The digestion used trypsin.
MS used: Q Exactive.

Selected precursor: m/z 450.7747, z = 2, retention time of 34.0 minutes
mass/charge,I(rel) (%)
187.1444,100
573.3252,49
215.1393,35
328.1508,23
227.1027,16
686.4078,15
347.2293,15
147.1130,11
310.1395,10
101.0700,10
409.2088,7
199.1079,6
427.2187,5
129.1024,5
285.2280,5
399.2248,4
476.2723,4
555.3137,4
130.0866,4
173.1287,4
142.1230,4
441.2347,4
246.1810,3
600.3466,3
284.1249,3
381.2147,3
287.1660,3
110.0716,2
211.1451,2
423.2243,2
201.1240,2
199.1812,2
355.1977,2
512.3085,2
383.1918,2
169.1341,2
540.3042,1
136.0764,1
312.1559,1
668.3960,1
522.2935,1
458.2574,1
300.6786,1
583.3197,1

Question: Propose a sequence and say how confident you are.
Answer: TLIPETVK
Confidence: firm

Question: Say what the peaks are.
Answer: 187.1444 is a2; 573.3252 is y5; 215.1393 is b2; 328.1508 is PET internal; 227.1027 is PE internal; 686.4078 is y6; 347.2293 is y3; 147.1130 is y1; 310.1395 is PET-H2O internal; 199.1079 is PE-CO internal; 427.2187 is PETV internal; 129.1024 is y1-H2O; 476.2723 is y4; 555.3137 is y5-H2O; 130.0866 is y1-NH3; 173.1287 is TV-CO internal; 441.2347 is IPET internal; 246.1810 is y2; 287.1660 is y5²⁺; 211.1451 is IP internal; 201.1240 is TV internal; 668.3960 is y6-H2O; 458.2574 is y4-H2O

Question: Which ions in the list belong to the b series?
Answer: b2.